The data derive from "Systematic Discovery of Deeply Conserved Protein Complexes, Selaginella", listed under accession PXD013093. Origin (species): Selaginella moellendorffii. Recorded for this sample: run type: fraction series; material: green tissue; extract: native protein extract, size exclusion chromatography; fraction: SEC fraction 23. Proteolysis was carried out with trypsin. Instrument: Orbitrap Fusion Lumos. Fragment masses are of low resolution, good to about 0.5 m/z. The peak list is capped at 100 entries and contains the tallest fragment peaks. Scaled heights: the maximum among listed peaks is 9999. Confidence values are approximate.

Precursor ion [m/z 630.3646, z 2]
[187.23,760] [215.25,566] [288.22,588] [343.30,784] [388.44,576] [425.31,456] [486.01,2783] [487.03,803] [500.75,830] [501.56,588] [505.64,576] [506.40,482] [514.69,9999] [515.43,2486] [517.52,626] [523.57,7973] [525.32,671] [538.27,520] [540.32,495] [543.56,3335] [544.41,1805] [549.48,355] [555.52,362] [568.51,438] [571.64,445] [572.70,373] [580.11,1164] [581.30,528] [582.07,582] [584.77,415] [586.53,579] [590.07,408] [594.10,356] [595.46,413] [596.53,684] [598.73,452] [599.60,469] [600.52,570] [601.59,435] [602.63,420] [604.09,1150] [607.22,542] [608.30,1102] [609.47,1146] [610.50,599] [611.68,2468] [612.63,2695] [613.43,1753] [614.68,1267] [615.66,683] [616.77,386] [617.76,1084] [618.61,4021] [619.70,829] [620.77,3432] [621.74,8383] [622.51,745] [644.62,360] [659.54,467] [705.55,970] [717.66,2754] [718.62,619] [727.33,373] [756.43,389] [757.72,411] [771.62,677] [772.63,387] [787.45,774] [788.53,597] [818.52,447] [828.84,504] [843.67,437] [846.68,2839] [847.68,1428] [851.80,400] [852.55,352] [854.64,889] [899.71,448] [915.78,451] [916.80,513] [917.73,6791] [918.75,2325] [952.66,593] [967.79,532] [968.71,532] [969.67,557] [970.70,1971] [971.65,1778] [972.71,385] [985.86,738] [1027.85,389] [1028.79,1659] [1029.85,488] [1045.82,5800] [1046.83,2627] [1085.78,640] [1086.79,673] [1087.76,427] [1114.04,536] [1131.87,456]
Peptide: TIQAEVTELKK
Confidence: 0.99
Mods: none | Molecular formula: C55H98N14O19 | Calculated mass: 1258.7133 Da | Precursor error: +1.1 ppm | Explained intensity: 57% | Bond coverage: 8 of 10 | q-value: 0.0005 | Neutral mass: 1258.715 Da
Marked peaks:
* 388.44 = y3
* 517.52 = y4
* 618.61 = y5
* 717.66 = y6
* 846.68 = y7
* 917.73 = y8
* 1045.82 = y9
* 523.57 = y9(2+)
* 580.11 = y10(2+)
* 215.25 = b2
* 343.30 = b3
* 543.56 = b5
* 600.52 = y5-H2O
* 899.71 = y8-H2O
* 1027.85 = y9-H2O
* 1028.79 = y9-NH3
* 514.69 = y9-H2O(2+)
* 854.64 = b8-H2O
* 967.79 = b9-H2O
* 187.23 = a2
* 515.43 = a5
* 1085.78 = a10
* 621.74 = p-H2O(2+)
* 619.70 = y5 iso1
* 718.62 = y6 iso1
* 847.68 = y7 iso1
* 918.75 = y8 iso1
* 1029.85 = y9-NH3 iso1
* 1046.83 = y9 iso1